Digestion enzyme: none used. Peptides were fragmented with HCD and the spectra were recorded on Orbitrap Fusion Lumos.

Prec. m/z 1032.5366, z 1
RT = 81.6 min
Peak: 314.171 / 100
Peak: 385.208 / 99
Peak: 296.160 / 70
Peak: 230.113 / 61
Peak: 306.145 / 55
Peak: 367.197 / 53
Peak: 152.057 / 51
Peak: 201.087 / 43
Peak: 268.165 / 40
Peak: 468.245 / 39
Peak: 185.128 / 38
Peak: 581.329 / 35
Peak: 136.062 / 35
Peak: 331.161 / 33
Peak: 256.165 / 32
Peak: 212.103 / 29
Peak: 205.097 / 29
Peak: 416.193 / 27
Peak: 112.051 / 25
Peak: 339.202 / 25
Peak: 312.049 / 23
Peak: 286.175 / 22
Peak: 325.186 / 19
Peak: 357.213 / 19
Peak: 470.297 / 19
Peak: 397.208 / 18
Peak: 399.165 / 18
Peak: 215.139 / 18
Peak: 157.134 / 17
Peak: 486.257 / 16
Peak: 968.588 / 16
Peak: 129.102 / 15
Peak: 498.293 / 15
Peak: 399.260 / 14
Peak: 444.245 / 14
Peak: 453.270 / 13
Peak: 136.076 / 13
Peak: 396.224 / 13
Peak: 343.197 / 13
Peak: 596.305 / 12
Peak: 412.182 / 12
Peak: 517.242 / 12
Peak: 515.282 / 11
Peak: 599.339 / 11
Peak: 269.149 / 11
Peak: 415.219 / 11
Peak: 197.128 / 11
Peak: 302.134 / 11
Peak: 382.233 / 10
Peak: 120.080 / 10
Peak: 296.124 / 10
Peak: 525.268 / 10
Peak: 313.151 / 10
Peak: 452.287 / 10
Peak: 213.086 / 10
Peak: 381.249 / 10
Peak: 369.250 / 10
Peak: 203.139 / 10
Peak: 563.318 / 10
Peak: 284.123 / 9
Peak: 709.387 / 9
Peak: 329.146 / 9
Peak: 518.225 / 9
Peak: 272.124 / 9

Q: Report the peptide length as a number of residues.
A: The peptide has 9 residues.

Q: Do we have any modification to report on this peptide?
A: Nope.

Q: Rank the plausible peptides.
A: EALALTQTW [very high, 99%]

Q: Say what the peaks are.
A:
201.087: b2
205.097: y1
256.165: internal ALA
286.175: a3
306.145: y2
313.151: internal TQT-H2O
314.171: b3
325.186: internal LTQ-H2O
331.161: internal TQT
343.197: internal LTQ
357.213: a4
367.197: b4-H2O
369.250: internal ALAL
385.208: b4
399.260: internal LALT
416.193: y3-H2O
444.245: internal LTQT
470.297: a5
498.293: b5
517.242: y4-H2O
518.225: y4-NH3
581.329: b6-H2O
599.339: b6
709.387: b7-H2O